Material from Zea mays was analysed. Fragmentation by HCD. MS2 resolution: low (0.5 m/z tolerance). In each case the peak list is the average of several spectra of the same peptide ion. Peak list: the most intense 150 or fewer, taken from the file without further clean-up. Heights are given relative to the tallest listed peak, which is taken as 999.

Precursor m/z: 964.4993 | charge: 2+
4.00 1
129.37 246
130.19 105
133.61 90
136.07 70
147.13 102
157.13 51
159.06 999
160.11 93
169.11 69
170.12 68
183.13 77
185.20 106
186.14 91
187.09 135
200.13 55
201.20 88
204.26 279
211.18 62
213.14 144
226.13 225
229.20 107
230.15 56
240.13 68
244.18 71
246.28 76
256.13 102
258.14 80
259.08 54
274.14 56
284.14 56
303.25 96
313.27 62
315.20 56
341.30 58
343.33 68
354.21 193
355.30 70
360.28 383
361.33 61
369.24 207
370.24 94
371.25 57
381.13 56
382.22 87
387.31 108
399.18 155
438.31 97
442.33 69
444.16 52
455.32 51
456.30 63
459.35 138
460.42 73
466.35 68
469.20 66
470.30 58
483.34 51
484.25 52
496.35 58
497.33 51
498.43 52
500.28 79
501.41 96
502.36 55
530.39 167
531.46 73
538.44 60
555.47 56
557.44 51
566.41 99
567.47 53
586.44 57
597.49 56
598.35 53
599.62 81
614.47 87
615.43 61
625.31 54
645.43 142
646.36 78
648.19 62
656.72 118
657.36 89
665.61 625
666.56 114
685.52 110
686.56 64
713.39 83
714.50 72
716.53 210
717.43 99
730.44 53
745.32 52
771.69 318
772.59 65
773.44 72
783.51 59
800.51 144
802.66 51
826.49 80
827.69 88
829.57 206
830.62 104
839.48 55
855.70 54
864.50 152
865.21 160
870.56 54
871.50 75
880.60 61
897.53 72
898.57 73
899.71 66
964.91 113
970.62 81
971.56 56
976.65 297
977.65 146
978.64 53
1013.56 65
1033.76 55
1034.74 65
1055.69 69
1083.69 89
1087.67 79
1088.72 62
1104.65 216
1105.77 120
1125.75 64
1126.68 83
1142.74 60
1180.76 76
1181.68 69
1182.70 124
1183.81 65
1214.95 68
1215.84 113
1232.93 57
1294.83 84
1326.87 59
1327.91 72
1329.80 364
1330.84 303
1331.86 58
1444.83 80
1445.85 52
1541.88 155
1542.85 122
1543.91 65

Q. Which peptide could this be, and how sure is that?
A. LSWPDPQQFLADAVGVGK [confident, 99%]

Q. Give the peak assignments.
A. 147.13 = y1, 159.06 = imm W, 183.13 = b2-H2O, 187.09 = y2-NH3, 201.20 = b2, 204.26 = y2, 303.25 = y3, 343.33 = y4-NH3, 360.28 = y4, 361.33 = y4 isotope, 369.24 = b3-H2O, 387.31 = b3, 442.33 = y5-NH3, 456.30 = a4, 459.35 = y5, 466.35 = b4-H2O, 484.25 = b4, 530.39 = y6, 531.46 = y6 isotope, 645.43 = y7, 646.36 = y7 isotope, 665.61 = y13++, 716.53 = y8, 717.43 = y8 isotope, 771.69 = y15++, 829.57 = y9, 830.62 = y9 isotope, 864.50 = y16++, 976.65 = y10, 977.65 = y10 isotope, 1087.67 = y11-NH3, 1088.72 = y11-NH3 isotope, 1104.65 = y11, 1105.77 = y11 isotope, 1329.80 = y13, 1330.84 = y13 isotope, 1444.83 = y14, 1445.85 = y14 isotope, 1541.88 = y15, 1542.85 = y15 isotope

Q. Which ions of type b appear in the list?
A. b2, b3 and b4.

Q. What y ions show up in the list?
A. y1, y2, y3, y4, y5, y6, y7, y8, y9, y10, y11, y13, y14, y15 and y16.